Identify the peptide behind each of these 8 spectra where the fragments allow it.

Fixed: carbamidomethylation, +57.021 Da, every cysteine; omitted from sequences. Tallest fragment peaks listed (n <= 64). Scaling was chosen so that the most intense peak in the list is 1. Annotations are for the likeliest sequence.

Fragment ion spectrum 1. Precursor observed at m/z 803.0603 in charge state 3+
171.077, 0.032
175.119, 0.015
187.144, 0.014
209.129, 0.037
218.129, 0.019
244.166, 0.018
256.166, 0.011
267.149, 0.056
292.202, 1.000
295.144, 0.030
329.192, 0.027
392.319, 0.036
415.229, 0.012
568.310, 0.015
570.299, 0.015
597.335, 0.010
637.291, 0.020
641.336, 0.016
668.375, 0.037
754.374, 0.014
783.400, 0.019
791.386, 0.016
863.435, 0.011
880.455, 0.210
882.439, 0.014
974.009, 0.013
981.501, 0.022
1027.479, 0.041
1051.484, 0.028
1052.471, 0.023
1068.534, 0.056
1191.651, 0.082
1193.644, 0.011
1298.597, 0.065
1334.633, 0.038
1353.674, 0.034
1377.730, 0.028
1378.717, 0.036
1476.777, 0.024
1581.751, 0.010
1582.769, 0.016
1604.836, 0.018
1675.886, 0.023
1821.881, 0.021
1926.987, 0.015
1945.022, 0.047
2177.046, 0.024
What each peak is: -
Best match: unassigned
Measured neutral mass: 2406.159 Da

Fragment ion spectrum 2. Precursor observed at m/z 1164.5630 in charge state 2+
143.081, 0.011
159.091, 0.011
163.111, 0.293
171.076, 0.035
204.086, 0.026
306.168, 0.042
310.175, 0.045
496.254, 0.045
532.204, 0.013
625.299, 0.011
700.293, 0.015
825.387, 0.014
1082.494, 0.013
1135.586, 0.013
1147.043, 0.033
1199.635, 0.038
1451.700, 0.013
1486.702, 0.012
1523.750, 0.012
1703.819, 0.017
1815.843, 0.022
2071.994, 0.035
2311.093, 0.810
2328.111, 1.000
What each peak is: 310.175 y2 +YK | 496.254 y3 +W | 625.299 y4 +E | 825.387 y6 +AE | 1451.700 y11 | 2071.994 y17 | 1703.819 b15 | 532.204 b4-17 | 1486.702 b13-17 | 1815.843 b16-17 | 2328.111 parent | 159.091 imm W
Best match: QQYESVAAK(me)NLQEAEEWYK
Confidence: very weak, 35%
Measured neutral mass: 2327.111 Da

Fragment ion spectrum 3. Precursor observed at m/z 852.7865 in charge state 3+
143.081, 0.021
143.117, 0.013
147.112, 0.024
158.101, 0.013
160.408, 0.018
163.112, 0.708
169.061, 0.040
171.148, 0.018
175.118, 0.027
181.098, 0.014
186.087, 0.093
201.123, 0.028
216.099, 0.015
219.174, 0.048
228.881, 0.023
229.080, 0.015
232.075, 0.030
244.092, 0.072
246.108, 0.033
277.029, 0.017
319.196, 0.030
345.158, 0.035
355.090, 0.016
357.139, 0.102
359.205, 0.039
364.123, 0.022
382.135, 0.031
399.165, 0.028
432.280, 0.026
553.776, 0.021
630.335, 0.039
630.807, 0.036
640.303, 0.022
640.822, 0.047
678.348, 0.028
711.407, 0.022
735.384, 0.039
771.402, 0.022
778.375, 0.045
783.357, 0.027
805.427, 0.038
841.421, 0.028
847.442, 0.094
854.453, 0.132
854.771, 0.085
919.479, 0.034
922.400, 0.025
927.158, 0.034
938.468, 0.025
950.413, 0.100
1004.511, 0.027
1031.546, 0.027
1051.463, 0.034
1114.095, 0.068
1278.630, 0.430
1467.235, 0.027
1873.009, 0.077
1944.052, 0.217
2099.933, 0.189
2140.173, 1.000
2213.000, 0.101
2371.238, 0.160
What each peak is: -
Best match: no reliable match
Measured neutral mass: 2555.338 Da

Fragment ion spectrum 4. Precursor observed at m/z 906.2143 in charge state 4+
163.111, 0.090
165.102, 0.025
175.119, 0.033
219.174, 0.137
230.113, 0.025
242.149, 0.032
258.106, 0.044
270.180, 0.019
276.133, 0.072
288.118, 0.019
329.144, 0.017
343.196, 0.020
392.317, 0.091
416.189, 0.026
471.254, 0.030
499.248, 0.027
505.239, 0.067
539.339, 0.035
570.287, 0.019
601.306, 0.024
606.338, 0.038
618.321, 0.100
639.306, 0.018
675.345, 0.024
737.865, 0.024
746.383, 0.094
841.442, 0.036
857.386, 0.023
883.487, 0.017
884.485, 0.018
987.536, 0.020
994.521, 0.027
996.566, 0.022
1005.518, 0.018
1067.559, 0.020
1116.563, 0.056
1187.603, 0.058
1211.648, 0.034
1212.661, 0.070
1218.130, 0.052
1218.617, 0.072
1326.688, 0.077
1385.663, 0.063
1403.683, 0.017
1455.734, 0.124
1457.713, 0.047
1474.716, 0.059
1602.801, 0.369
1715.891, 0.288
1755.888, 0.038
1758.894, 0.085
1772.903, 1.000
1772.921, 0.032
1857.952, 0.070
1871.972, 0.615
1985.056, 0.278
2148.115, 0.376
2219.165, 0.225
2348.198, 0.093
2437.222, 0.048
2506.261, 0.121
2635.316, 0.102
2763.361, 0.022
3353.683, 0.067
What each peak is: 175.119 y1 +R | 539.339 y4 +HAK(me2) | 883.487 y7 +CAI | 996.566 y8 +L | 1211.648 y10 +TN | 606.338 y10^2 | 1326.688 y11 +D | 1455.734 y12 +E | 1602.801 y13 +F | 1715.891 y14 +L | 1772.903 y15 +G | 1871.972 y16 +V | 1985.056 y17 +L | 2148.115 y18 +Y | 2219.165 y19 +A | 2348.198 y20 +E | 1218.130 y21^2 +S | 2506.261 y22 +A | 2635.316 y23 +E | 2763.361 y24 +Q | 276.133 b2 +FQ | 505.239 b5 +SAA | 618.321 b6 +I | 675.345 b7 +G | 746.383 b8 +A | 987.536 b10 +LQ | 1116.563 b11 +E | 1187.603 b12 +A | 1403.683 b14 +SE | 1474.716 b15 +A | 1755.888 y15-17 | 416.189 b4-18 | 601.306 b6-17 | 841.442 b9-18 | 1385.663 b14-18 | 230.113 internal SAA | 242.149 internal LQ | 258.106 internal QE | 270.180 internal LVG | 288.118 internal EAS | 329.144 internal QEA | 343.196 internal SAAI | 884.485 y7 M+1
Best match: FQSAAIGALQEASEAYLVGLFEDTNLCAIHAK(me2)R
Confidence: strong, 85%
Share of listed intensity explained: 82%
Measured neutral mass: 3620.828 Da

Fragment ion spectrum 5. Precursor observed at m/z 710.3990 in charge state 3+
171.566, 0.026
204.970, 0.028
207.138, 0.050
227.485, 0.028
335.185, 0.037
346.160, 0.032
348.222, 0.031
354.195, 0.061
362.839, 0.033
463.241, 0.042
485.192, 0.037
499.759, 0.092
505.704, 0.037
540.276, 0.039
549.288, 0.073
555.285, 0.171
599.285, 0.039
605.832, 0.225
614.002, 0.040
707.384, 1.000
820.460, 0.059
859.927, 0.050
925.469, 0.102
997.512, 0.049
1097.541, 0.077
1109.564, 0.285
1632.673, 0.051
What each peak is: 707.384 y7 | 354.195 y7^2 | 820.460 y8 +L | 499.759 b11^2 | 549.288 b12^2 +V | 605.832 b13^2 +L | 540.276 b12-18^2
Best match: QAGLGRAGD(me)SAVLVLPPSPGPR
Confidence: very weak, 25%
Other candidates: QAGLGR(me)AGDSAVLVLPPSPGPR (very weak, 10%)
Too few site-determining ions to place the modification firmly.
Measured neutral mass: 2128.175 Da

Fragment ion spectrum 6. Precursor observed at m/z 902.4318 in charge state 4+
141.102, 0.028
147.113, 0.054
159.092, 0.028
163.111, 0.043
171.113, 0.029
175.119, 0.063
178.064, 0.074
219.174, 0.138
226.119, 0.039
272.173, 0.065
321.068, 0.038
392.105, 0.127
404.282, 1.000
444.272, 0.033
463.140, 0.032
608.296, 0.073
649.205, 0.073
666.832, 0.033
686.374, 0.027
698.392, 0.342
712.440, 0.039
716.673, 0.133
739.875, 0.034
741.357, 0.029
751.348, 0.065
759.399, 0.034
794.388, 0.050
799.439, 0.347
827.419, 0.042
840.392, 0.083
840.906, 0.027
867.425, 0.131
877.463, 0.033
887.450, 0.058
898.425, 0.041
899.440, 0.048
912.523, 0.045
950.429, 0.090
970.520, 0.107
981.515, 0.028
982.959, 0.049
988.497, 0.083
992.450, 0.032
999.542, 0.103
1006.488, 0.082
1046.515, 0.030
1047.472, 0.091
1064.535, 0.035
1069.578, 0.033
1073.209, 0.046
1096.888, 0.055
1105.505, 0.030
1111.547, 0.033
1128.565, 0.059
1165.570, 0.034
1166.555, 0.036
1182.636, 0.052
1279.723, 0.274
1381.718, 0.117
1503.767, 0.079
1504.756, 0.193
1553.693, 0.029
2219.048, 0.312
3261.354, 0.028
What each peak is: -
Best match: unknown
Measured neutral mass: 3605.698 Da

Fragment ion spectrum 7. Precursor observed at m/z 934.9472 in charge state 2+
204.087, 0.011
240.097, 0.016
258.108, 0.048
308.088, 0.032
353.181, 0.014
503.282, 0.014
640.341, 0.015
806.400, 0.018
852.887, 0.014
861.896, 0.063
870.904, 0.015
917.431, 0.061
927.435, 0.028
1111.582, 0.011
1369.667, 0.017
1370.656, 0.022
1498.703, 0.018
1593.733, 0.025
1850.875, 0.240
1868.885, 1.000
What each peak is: 503.282 y4 | 640.341 y5 +H | 1111.582 y9 | 1369.667 y11 +EE | 1498.703 y12 +E | 806.400 y13^2 +L | 258.108 b2 +EQ | 1593.733 b13 | 861.896 b14^2 +E | 240.097 b2-18 | 353.181 b3-18 | 852.887 b14-18^2 | 1868.885 parent
Best match: EQLEEEEEAK(me)HNLEK
Confidence: weak, 50%
Other candidates: EQLEEEE(me)EAKHNLEK (very weak, 20%); EQLEEEEE(me)AKHNLEK (very weak, 15%)
Too few site-determining ions to place the modification firmly.
Measured neutral mass: 1867.880 Da

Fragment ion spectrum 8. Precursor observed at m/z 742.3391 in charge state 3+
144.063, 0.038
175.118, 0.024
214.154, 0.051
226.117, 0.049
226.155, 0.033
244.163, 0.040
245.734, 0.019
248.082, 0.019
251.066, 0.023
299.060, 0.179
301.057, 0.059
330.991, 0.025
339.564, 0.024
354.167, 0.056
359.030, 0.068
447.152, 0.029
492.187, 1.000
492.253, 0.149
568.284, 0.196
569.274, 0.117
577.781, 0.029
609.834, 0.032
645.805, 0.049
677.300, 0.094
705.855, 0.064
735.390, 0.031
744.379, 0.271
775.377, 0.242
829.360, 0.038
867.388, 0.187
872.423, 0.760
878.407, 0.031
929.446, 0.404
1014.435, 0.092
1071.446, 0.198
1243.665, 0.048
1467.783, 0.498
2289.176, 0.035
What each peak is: 175.118 y1 +R | 492.253 y4 +P(ox)GF | 775.377 y7 +PGE | 872.423 y8 +P | 929.446 y9 +G | 577.781 y11^2 +PQ | 829.360 y16^2 | 568.284 b6 | 867.388 b9 +P(ox)GE | 1014.435 b10 +M(ox) | 1071.446 b11 +G | 677.300 b14^2 +PQG | 569.274 y11-17^2 | 226.117 internal PQ | 447.152 internal P(ox)GEM(ox)
Best match: RGP(ox)P(ox)GAP(ox)GEM(ox)GPQGPPGEP(ox)GFR
Confidence: very weak, 35%
Measured neutral mass: 2223.995 Da

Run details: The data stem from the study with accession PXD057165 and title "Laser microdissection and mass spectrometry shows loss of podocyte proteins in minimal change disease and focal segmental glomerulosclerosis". This one is from Homo sapiens. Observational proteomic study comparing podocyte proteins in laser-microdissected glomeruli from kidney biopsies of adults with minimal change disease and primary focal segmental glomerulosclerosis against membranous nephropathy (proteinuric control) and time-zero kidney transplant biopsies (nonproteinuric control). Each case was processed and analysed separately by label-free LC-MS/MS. The digestion used trypsin. Spectra were acquired on Q Exactive.